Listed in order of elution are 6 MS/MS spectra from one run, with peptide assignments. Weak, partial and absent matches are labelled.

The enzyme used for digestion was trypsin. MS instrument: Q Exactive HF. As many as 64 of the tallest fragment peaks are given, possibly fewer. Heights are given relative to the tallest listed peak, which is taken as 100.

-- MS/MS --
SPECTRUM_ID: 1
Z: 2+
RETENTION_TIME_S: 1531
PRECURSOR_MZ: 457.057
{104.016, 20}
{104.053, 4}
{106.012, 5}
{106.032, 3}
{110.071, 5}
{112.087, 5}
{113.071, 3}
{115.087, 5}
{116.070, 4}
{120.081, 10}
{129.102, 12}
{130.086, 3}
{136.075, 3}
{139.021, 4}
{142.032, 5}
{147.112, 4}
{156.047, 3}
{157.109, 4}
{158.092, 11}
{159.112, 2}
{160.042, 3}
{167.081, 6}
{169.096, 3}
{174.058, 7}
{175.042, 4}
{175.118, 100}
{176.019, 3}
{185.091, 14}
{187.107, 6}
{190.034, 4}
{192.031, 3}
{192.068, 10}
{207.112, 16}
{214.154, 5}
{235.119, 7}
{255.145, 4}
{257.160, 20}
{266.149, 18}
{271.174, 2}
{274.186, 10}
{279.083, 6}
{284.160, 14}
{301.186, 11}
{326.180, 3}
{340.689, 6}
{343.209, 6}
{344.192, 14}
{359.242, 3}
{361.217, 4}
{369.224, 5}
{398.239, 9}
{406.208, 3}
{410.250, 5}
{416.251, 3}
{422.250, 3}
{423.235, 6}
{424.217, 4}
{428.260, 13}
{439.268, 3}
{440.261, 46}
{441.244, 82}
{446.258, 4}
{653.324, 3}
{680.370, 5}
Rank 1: no peptide assigned

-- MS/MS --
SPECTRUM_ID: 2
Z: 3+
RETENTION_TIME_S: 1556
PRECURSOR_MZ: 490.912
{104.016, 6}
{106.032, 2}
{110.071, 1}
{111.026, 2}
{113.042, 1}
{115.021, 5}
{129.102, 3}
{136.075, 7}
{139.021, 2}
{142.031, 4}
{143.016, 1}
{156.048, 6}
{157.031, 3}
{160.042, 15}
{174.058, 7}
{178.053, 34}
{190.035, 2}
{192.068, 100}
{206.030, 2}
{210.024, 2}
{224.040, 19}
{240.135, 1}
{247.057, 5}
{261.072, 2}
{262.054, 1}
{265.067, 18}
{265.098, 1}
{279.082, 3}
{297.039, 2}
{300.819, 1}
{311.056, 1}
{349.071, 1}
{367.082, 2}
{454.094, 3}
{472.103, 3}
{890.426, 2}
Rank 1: none found

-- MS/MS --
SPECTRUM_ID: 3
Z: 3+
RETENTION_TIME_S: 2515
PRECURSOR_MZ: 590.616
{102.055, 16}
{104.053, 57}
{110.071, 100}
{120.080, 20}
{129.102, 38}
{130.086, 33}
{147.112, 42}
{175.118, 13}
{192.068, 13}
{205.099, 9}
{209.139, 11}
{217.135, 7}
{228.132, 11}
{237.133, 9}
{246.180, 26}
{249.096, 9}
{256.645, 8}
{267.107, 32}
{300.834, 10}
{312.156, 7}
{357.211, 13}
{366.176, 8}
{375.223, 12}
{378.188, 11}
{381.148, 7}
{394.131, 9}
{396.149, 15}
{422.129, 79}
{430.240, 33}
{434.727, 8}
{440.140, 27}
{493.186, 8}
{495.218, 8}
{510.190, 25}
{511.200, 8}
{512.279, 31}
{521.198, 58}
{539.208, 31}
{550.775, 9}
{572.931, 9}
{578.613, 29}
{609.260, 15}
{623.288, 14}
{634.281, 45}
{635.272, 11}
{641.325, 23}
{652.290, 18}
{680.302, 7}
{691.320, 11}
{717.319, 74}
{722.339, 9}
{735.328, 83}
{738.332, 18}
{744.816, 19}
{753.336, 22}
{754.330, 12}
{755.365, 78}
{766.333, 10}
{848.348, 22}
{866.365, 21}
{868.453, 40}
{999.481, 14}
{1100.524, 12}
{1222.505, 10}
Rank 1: not identified

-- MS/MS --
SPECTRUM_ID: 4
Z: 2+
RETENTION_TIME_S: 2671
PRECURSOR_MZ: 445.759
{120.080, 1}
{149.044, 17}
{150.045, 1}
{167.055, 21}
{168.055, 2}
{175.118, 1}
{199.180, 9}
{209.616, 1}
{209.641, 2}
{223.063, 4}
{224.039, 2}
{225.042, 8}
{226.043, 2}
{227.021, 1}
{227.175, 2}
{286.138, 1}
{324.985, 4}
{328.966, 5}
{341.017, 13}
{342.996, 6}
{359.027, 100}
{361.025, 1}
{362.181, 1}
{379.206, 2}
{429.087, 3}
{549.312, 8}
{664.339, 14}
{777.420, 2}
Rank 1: LIDGLFGR (confidence 0.90)
PTMs: none; Bond coverage: 5 of 7; Residues the ladder does not order: G4-L5, F6-G7
Labelled peaks:
- 120.080: immonium F
- 175.118: y1
- 199.180: a2
- 227.175: b2
- 362.181: y3-NH3
- 379.206: y3
- 549.312: y5
- 664.339: y6
- 777.420: y7

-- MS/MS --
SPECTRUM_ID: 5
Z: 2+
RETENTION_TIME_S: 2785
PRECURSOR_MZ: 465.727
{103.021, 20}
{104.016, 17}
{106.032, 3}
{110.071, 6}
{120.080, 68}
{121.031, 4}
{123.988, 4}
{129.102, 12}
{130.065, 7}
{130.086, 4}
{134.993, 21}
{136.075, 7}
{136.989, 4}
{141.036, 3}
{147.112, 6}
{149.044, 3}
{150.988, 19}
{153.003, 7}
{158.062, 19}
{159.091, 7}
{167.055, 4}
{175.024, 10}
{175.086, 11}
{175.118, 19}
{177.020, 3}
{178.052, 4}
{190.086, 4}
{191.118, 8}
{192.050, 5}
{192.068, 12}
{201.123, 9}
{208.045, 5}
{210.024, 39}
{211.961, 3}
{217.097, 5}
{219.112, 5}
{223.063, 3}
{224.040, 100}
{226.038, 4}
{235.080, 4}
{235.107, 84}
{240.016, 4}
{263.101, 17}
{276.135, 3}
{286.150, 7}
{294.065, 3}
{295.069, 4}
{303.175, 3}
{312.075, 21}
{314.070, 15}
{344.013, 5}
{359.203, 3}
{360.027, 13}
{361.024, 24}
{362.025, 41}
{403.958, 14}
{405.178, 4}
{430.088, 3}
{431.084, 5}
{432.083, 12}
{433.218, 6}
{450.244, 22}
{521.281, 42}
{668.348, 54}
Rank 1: DFFAFQR (confidence 0.85)
PTMs: none; Bond coverage: 5 of 6; Residues the ladder does not order: D1-F2
Labelled peaks:
- 120.080: immonium F
- 175.118: y1
- 235.107: a2
- 263.101: b2
- 286.150: y2-NH3
- 303.175: y2
- 433.218: y3-NH3
- 450.244: y3
- 521.281: y4
- 668.348: y5

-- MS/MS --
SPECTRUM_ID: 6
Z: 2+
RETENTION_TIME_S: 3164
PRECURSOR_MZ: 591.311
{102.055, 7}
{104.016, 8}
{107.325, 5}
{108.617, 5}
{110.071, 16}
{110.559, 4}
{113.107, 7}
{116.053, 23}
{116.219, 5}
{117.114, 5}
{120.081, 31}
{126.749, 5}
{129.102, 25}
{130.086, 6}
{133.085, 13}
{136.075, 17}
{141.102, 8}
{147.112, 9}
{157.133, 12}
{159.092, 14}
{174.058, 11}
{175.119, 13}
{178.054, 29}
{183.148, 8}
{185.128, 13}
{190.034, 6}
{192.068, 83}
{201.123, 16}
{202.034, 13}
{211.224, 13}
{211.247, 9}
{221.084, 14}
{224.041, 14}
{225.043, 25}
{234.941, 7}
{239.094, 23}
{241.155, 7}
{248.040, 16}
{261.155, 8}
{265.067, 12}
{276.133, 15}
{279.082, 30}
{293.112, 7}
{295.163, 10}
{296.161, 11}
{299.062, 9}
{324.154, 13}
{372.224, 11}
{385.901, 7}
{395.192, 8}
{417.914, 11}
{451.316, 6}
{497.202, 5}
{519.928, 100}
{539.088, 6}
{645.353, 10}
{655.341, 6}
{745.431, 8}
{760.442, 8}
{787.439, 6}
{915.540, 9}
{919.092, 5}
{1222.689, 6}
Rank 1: none found